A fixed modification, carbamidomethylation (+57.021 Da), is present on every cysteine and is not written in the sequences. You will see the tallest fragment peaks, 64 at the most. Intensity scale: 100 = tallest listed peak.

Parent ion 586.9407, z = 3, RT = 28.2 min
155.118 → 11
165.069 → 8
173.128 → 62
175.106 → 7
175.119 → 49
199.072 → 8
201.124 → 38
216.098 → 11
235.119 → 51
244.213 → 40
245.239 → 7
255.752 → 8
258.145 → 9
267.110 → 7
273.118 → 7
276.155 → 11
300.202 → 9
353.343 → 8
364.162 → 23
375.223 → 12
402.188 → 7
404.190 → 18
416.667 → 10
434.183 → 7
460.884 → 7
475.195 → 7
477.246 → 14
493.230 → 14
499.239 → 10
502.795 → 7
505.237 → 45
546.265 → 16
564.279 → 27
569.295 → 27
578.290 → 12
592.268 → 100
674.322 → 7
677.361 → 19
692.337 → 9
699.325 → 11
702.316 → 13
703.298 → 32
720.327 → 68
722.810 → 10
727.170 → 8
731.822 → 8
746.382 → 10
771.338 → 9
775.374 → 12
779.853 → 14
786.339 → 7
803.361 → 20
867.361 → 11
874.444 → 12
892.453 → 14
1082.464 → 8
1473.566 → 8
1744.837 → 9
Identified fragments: 175.12 -> y1 +R | 404.19 -> y3 +ND | 505.24 -> y4 +T | 592.27 -> y5 +S | 720.33 -> y6 +Q | 867.36 -> y7 +M[+15.9949] | 434.18 -> y7++ | 1082.46 -> y9 +SQ | 779.85 -> y13++ | 201.12 -> b2 +VT | 564.28 -> b5 +PHE | 677.36 -> b6 +L | 892.45 -> b8 +SQ | 273.12 -> y2-NH3 | 702.32 -> y6-H2O | 703.30 -> y6-NH3 | 803.36 -> y7-CH4SO | 402.19 -> y7-CH4SO++ | 722.81 -> y12-NH3++ | 771.34 -> y13-NH3++ | 546.27 -> b5-H2O | 746.38 -> b7-H2O | 874.44 -> b8-H2O | 173.13 -> a2 | 216.10 -> internal-SQ | 235.12 -> internal-PH | 267.11 -> internal-HE | 364.16 -> internal-PHE | 477.25 -> internal-PHEL | 692.34 -> internal-PHELSQ
Candidates: {"VTPHELSQM[+15.9949]QSTNDR": "confident, 99%"}
Mods: oxidation on M9
Cleavages seen: 9 of 14
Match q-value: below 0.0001
Protein's organism: Entamoeba histolytica
Neutral mass: 1757.800 Da
Stretches of unproven order: V1-T2, P3-E5, S7-Q8, N13-D14

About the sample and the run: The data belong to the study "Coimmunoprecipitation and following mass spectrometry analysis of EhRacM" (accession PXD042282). The specimen is from Entamoeba histolytica HM-1:IMSS. Sample conditions: strain: HM-1:IMSS; material: trophozoites; genotype: HA-EhRacM overexpression; treatment: DSP crosslinking; medium: BIS medium; extract: anti-HA co-immunoprecipitation eluate. Cleavage enzyme: trypsin. Source instrument: Orbitrap Fusion Lumos.